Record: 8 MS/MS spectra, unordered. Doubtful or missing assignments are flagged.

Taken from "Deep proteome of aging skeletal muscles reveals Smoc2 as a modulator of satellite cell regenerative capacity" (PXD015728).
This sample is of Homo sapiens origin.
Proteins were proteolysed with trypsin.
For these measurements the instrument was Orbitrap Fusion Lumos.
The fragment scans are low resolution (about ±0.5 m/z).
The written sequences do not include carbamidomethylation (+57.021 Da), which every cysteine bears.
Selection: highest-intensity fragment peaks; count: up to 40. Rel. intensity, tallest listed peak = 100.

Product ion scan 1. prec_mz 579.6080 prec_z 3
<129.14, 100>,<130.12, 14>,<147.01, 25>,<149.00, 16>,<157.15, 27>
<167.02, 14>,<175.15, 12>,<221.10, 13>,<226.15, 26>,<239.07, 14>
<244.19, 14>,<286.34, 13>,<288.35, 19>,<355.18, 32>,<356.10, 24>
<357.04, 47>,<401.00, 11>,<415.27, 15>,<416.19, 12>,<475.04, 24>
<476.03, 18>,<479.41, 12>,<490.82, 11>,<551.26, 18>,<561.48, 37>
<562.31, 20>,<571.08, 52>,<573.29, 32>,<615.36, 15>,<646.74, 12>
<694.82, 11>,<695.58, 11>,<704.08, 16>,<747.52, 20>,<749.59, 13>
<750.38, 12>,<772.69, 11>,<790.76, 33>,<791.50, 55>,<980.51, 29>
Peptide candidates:
#1 GVSSNSPKPGSEDANYK (prob. 90%)
Elemental formula: C72H113N21O29 | Calculated mass: 1735.8013 Da | Bonds covered: 6 of 16 | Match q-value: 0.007 | Protein match: E3 ubiquitin-protein ligase TTC3 (TTC3, P53804) | Location: 1273-1289 | Organism: Homo sapiens
Assigned peaks:
<129.14, 100> a2 or y1-H2O,<130.12, 14> unknown,<147.01, 25> y1,<149.00, 16> unknown,<157.15, 27> b2
<167.02, 14> unknown,<175.15, 12> unknown,<221.10, 13> unknown,<226.15, 26> b3-H2O,<239.07, 14> unknown
<244.19, 14> b3,<286.34, 13> unknown,<288.35, 19> unknown,<355.18, 32> unknown,<356.10, 24> unknown
<357.04, 47> unknown,<401.00, 11> unknown,<415.27, 15> unknown,<416.19, 12> unknown,<475.04, 24> unknown
<476.03, 18> unknown,<479.41, 12> unknown,<490.82, 11> y9++ or b11-H2O++,<551.26, 18> unknown,<561.48, 37> unknown
<562.31, 20> unknown,<571.08, 52> unknown,<573.29, 32> unknown,<615.36, 15> unknown,<646.74, 12> y12++
<694.82, 11> unknown,<695.58, 11> unknown,<704.08, 16> y13++,<747.52, 20> y14++,<749.59, 13> unknown
<750.38, 12> unknown,<772.69, 11> unknown,<790.76, 33> y15++,<791.50, 55> unknown,<980.51, 29> y9

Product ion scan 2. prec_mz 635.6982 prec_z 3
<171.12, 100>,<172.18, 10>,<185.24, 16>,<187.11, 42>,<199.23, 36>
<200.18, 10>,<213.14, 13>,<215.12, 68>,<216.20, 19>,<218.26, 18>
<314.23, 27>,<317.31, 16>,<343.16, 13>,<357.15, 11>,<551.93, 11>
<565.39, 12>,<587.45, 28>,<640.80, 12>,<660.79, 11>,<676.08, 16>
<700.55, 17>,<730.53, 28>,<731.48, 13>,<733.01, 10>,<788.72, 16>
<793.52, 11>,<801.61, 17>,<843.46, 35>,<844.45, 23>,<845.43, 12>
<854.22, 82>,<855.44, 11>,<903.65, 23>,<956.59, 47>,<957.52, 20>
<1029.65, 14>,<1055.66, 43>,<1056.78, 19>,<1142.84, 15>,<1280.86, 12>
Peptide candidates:
#1 VQLPQPLVEKSELAPTR (prob. 85%)
#2 something unlisted (prob. 15%)
Elemental formula: C85H145N23O26 | Calculated mass: 1904.0731 Da | Bonds covered: 4 of 16 | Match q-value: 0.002 | Protein match: Serine/threonine-protein kinase WNK2 (WNK2, Q9Y3S1) | Location: 1653-1669 | Organism: Homo sapiens
Assigned peaks:
<171.12, 100> b3++,<172.18, 10> unknown,<185.24, 16> unknown,<187.11, 42> y3++,<199.23, 36> unknown
<200.18, 10> unknown,<213.14, 13> unknown,<215.12, 68> unknown,<216.20, 19> unknown,<218.26, 18> unknown
<314.23, 27> unknown,<317.31, 16> unknown,<343.16, 13> unknown,<357.15, 11> unknown,<551.93, 11> unknown
<565.39, 12> y10++,<587.45, 28> unknown,<640.80, 12> unknown,<660.79, 11> unknown,<676.08, 16> unknown
<700.55, 17> unknown,<730.53, 28> unknown,<731.48, 13> unknown,<733.01, 10> unknown,<788.72, 16> unknown
<793.52, 11> unknown,<801.61, 17> unknown,<843.46, 35> unknown,<844.45, 23> unknown,<845.43, 12> unknown
<854.22, 82> unknown,<855.44, 11> unknown,<903.65, 23> y16++,<956.59, 47> unknown,<957.52, 20> unknown
<1029.65, 14> unknown,<1055.66, 43> unknown,<1056.78, 19> unknown,<1142.84, 15> unknown,<1280.86, 12> unknown

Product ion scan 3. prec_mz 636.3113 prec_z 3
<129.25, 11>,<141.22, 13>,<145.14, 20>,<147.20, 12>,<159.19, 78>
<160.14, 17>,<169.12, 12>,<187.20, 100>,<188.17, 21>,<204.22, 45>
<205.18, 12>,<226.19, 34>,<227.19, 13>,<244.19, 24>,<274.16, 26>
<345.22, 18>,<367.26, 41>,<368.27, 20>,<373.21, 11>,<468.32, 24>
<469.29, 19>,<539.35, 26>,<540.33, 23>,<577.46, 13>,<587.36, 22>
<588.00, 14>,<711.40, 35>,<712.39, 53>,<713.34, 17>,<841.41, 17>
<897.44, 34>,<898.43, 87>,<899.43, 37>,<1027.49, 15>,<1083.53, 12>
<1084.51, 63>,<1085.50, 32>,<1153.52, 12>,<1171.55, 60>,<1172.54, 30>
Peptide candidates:
#1 GEMGQPGPSGERGLAGPPGR (prob. 45%)
#2 WGTLTDCVVMRDPQTK (prob. 5%)
#3 something unlisted (prob. 50%)
Another sequence also explains some of the peaks.
Assigned peaks, assuming the first:
<129.25, 11> unknown,<141.22, 13> unknown,<145.14, 20> unknown,<147.20, 12> unknown,<159.19, 78> a2
<160.14, 17> unknown,<169.12, 12> b2-H2O,<187.20, 100> b2,<188.17, 21> unknown,<204.22, 45> unknown
<205.18, 12> unknown,<226.19, 34> unknown,<227.19, 13> unknown,<244.19, 24> unknown,<274.16, 26> unknown
<345.22, 18> unknown,<367.26, 41> unknown,<368.27, 20> unknown,<373.21, 11> unknown,<468.32, 24> unknown
<469.29, 19> unknown,<539.35, 26> unknown,<540.33, 23> unknown,<577.46, 13> y12++,<587.36, 22> unknown
<588.00, 14> unknown,<711.40, 35> unknown,<712.39, 53> unknown,<713.34, 17> unknown,<841.41, 17> b9
<897.44, 34> unknown,<898.43, 87> b10,<899.43, 37> b10 isotope,<1027.49, 15> b11,<1083.53, 12> unknown
<1084.51, 63> unknown,<1085.50, 32> unknown,<1153.52, 12> y12,<1171.55, 60> unknown,<1172.54, 30> unknown

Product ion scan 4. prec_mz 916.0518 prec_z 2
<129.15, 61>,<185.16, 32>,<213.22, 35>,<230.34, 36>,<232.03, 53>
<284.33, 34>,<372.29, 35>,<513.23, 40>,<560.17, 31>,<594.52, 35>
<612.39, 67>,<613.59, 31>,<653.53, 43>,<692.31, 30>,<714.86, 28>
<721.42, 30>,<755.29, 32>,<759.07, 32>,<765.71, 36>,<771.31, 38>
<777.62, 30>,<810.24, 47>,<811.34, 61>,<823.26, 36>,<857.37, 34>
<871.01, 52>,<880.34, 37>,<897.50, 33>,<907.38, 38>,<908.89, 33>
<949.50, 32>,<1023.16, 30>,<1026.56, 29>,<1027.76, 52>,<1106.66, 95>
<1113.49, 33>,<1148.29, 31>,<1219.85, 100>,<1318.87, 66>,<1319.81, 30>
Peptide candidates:
#1 VIATKVLGTVKWFNVR (prob. 45%)
#2 VLATKVLGTVKWFNVR (prob. 45%)
Leucine and isoleucine cannot be told apart here.
Assigned peaks, assuming the first:
<129.15, 61> unknown,<185.16, 32> a2,<213.22, 35> b2,<230.34, 36> unknown,<232.03, 53> unknown
<284.33, 34> b3,<372.29, 35> unknown,<513.23, 40> b5,<560.17, 31> unknown,<594.52, 35> b6-H2O
<612.39, 67> b6,<613.59, 31> b6 isotope,<653.53, 43> unknown,<692.31, 30> unknown,<714.86, 28> y12-H2O++
<721.42, 30> y5,<755.29, 32> unknown,<759.07, 32> unknown,<765.71, 36> unknown,<771.31, 38> unknown
<777.62, 30> unknown,<810.24, 47> y14++,<811.34, 61> unknown,<823.26, 36> unknown,<857.37, 34> unknown
<871.01, 52> unknown,<880.34, 37> unknown,<897.50, 33> unknown,<907.38, 38> precursor-H2O++,<908.89, 33> unknown
<949.50, 32> unknown,<1023.16, 30> unknown,<1026.56, 29> unknown,<1027.76, 52> unknown,<1106.66, 95> y9
<1113.49, 33> unknown,<1148.29, 31> unknown,<1219.85, 100> y10,<1318.87, 66> y11,<1319.81, 30> y11 isotope

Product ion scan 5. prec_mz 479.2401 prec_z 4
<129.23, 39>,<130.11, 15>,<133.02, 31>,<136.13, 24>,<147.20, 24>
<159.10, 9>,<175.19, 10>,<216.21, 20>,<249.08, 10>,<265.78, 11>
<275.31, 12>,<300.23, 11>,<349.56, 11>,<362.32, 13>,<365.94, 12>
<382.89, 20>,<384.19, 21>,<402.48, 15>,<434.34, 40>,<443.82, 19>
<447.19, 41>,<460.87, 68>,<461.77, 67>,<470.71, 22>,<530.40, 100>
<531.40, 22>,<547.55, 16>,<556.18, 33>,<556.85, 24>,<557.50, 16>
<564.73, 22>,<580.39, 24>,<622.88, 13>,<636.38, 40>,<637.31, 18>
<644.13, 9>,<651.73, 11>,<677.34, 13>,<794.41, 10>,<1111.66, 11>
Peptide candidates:
#1 KPRPSEGDEDCLPASKK (prob. 90%)
Elemental formula: C79H132N24O29S | Calculated mass: 1912.9313 Da | Bonds covered: 7 of 16 | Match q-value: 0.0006 | Protein match: Ribonuclease P protein subunit p30 (RPP30, P78346) | Location: 247-263 | Organism: Homo sapiens
Assigned peaks:
<129.23, 39> y1-H2O,<130.11, 15> unknown,<133.02, 31> unknown,<136.13, 24> unknown,<147.20, 24> y1
<159.10, 9> unknown,<175.19, 10> unknown,<216.21, 20> unknown,<249.08, 10> unknown,<265.78, 11> y5++
<275.31, 12> y2,<300.23, 11> unknown,<349.56, 11> unknown,<362.32, 13> y3,<365.94, 12> unknown
<382.89, 20> unknown,<384.19, 21> unknown,<402.48, 15> y7++,<434.34, 40> b8++,<443.82, 19> unknown
<447.19, 41> unknown,<460.87, 68> unknown,<461.77, 67> unknown,<470.71, 22> unknown,<530.40, 100> y5
<531.40, 22> y5 isotope,<547.55, 16> b15+++ or b10-H2O++,<556.18, 33> b10++,<556.85, 24> unknown,<557.50, 16> unknown
<564.73, 22> unknown,<580.39, 24> unknown,<622.88, 13> unknown,<636.38, 40> b11++,<637.31, 18> unknown
<644.13, 9> unknown,<651.73, 11> unknown,<677.34, 13> b6-H2O,<794.41, 10> unknown,<1111.66, 11> b10

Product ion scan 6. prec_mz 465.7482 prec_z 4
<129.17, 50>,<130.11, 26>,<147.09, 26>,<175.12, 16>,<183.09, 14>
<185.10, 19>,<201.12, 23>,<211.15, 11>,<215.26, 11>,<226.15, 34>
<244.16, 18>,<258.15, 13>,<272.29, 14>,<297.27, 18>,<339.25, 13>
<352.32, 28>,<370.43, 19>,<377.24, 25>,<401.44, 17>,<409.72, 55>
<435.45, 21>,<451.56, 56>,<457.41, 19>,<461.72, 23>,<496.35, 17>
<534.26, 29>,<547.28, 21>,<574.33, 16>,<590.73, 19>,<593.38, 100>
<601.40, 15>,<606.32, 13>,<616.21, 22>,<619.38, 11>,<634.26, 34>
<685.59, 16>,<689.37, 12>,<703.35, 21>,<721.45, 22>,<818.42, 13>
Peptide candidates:
#1 QKLLEQSIQSAQETEK (prob. 90%)
Elemental formula: C78H134N22O30 | Calculated mass: 1858.9636 Da | Bonds covered: 4 of 15 | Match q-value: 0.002 | Protein match: Dystrophin (DMD, P11532) | Location: 1362-1377 | Organism: Homo sapiens
Assigned peaks:
<129.17, 50> b2++ or y1-H2O,<130.11, 26> unknown,<147.09, 26> y1,<175.12, 16> unknown,<183.09, 14> unknown
<185.10, 19> unknown,<201.12, 23> unknown,<211.15, 11> unknown,<215.26, 11> unknown,<226.15, 34> unknown
<244.16, 18> unknown,<258.15, 13> y2-H2O,<272.29, 14> unknown,<297.27, 18> unknown,<339.25, 13> unknown
<352.32, 28> b3-H2O,<370.43, 19> unknown,<377.24, 25> y3,<401.44, 17> unknown,<409.72, 55> unknown
<435.45, 21> unknown,<451.56, 56> unknown,<457.41, 19> unknown,<461.72, 23> unknown,<496.35, 17> unknown
<534.26, 29> unknown,<547.28, 21> unknown,<574.33, 16> unknown,<590.73, 19> unknown,<593.38, 100> unknown
<601.40, 15> unknown,<606.32, 13> unknown,<616.21, 22> unknown,<619.38, 11> unknown,<634.26, 34> y5
<685.59, 16> unknown,<689.37, 12> y12++,<703.35, 21> unknown,<721.45, 22> unknown,<818.42, 13> unknown

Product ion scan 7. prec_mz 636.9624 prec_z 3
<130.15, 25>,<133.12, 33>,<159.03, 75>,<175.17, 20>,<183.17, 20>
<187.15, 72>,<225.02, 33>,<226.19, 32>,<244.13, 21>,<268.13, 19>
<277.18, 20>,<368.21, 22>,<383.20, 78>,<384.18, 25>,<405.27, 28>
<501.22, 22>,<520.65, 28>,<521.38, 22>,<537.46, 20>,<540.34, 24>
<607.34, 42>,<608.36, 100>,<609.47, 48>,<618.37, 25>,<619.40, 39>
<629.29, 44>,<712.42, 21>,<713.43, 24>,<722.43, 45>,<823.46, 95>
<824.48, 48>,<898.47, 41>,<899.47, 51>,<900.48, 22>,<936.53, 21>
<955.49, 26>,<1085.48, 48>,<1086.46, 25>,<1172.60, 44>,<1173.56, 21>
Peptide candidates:
#1 EEVRCPEHGTFCFLK (prob. 60%)
#2 something unlisted (prob. 40%)
Assigned peaks:
<130.15, 25> y1-NH3 or b2++,<133.12, 33> unknown,<159.03, 75> unknown,<175.17, 20> unknown,<183.17, 20> unknown
<187.15, 72> unknown,<225.02, 33> unknown,<226.19, 32> unknown,<244.13, 21> unknown,<268.13, 19> unknown
<277.18, 20> unknown,<368.21, 22> unknown,<383.20, 78> unknown,<384.18, 25> unknown,<405.27, 28> unknown
<501.22, 22> unknown,<520.65, 28> unknown,<521.38, 22> unknown,<537.46, 20> unknown,<540.34, 24> unknown
<607.34, 42> unknown,<608.36, 100> unknown,<609.47, 48> unknown,<618.37, 25> y10++,<619.40, 39> unknown
<629.29, 44> unknown,<712.42, 21> unknown,<713.43, 24> unknown,<722.43, 45> unknown,<823.46, 95> unknown
<824.48, 48> unknown,<898.47, 41> unknown,<899.47, 51> unknown,<900.48, 22> unknown,<936.53, 21> unknown
<955.49, 26> unknown,<1085.48, 48> unknown,<1086.46, 25> unknown,<1172.60, 44> unknown,<1173.56, 21> unknown

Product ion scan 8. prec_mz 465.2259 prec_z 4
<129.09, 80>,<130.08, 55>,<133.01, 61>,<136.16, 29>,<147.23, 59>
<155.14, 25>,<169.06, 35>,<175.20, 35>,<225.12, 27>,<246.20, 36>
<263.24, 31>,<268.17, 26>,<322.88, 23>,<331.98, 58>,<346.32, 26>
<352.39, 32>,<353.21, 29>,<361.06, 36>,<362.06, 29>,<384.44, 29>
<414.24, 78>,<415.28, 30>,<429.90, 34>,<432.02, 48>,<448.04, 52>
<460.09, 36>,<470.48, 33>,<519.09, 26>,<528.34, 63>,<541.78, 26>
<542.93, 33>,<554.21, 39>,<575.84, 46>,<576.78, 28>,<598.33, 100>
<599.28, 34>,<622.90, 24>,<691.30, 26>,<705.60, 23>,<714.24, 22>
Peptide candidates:
#1 QAFHSHPGTHCPSPAVK (prob. 99%)
Elemental formula: C81H120N26O23S | Calculated mass: 1856.8740 Da | Bonds covered: 7 of 16 | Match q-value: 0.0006 | Protein match: GTPase Era, mitochondrial (ERAL1, O75616) | Location: 268-284 | Organism: Homo sapiens
Assigned peaks:
<129.09, 80> y1-H2O,<130.08, 55> unknown,<133.01, 61> unknown,<136.16, 29> unknown,<147.23, 59> y1
<155.14, 25> unknown,<169.06, 35> unknown,<175.20, 35> unknown,<225.12, 27> unknown,<246.20, 36> y2
<263.24, 31> unknown,<268.17, 26> unknown,<322.88, 23> unknown,<331.98, 58> unknown,<346.32, 26> unknown
<352.39, 32> unknown,<353.21, 29> unknown,<361.06, 36> unknown,<362.06, 29> unknown,<384.44, 29> y11+++
<414.24, 78> y4,<415.28, 30> y4 isotope,<429.90, 34> unknown,<432.02, 48> b8++,<448.04, 52> y8++
<460.09, 36> unknown,<470.48, 33> unknown,<519.09, 26> unknown,<528.34, 63> unknown,<541.78, 26> b10-H2O++
<542.93, 33> unknown,<554.21, 39> unknown,<575.84, 46> y11++,<576.78, 28> unknown,<598.33, 100> y6
<599.28, 34> y6 isotope,<622.90, 24> unknown,<691.30, 26> b6-NH3,<705.60, 23> unknown,<714.24, 22> unknown